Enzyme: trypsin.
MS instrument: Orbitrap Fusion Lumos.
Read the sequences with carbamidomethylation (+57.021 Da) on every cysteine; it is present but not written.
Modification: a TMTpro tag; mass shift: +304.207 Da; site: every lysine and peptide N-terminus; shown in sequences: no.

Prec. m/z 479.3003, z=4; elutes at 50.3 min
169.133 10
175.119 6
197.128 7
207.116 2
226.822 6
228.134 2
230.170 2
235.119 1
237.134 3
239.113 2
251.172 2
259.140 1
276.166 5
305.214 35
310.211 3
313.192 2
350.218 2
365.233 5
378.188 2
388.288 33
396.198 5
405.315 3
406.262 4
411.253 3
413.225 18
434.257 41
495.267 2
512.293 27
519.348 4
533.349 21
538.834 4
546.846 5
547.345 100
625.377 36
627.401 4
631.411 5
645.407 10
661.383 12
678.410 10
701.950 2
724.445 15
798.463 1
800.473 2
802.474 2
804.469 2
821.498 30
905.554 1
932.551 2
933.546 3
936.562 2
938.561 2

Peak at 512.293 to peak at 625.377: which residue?
A gap of 113.084 fits leucine or isoleucine (L/I), residue mass 113.084.

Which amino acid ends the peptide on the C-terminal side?
That is arginine (R).

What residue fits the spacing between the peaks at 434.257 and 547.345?
The distance between the peaks is 113.088, which fits the residue mass of leucine or isoleucine (L/I), 113.084.

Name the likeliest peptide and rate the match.
#1 ELNKPVIVHTR (99%)

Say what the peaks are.
175.12 is y1, 276.17 is y2, 413.23 is y3, 207.12 is y3^2+, 512.29 is y4, 625.38 is y5, 313.19 is y5^2+, 724.45 is y6, 821.50 is y7, 411.25 is y7^2+, 627.40 is y8^2+, 434.26 is b1, 547.35 is b2, 661.38 is b3, 645.41 is b6^2+, 701.95 is b7^2+, 259.14 is y2-NH3, 396.20 is y3-NH3, 495.27 is y4-NH3, 804.47 is y7-NH3, 538.83 is b4-NH3^2+, 406.26 is a1, 519.35 is a2, 169.13 is PV-CO internal, 197.13 is PV internal, 228.13 is LN internal, 237.13 is VH internal, 239.11 is HT internal, 310.21 is PVI internal, 350.22 is IVH internal, 305.21 is intact tag